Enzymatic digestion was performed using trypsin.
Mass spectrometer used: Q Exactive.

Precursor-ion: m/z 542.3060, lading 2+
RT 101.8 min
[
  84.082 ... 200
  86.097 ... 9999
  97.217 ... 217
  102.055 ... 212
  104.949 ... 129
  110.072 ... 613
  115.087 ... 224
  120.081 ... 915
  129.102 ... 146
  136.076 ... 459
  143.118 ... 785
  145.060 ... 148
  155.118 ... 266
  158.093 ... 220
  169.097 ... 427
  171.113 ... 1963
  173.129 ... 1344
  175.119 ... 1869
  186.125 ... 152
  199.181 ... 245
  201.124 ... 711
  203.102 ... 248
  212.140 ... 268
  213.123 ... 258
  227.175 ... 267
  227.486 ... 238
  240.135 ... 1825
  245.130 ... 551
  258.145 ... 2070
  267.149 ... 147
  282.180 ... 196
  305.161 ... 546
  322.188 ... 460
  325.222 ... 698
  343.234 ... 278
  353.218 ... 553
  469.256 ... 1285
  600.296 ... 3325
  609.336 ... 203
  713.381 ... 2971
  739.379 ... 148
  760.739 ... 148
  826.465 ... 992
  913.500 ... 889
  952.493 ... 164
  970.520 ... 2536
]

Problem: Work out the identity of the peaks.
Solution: 175.119 (y1 +R) | 322.188 (y2 +F) | 469.256 (y3 +F) | 600.296 (y4 +M) | 713.381 (y5 +L) | 826.465 (y6 +L) | 913.500 (y7 +S) | 970.520 (y8 +G) | 171.113 (b2 +LG) | 258.145 (b3 +S) | 158.093 (y1-NH3) | 305.161 (y2-NH3) | 240.135 (b3-H2O) | 353.218 (b4-H2O) | 143.118 (a2) | 145.060 (internal-GS) | 173.129 (internal-SL-CO) | 199.181 (internal-LL-CO) | 201.124 (internal-SL) | 227.175 (internal-LL) | 245.130 (internal-LM) | 86.097 (immonium L/I) | 120.081 (immonium F)

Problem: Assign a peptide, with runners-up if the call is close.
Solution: LGSLLMFFR (confidence 0.99)

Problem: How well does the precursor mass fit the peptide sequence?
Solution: The calculated value is m/z 542.3046, and the resulting error is +2.6 ppm.

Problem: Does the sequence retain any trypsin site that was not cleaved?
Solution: None were missed.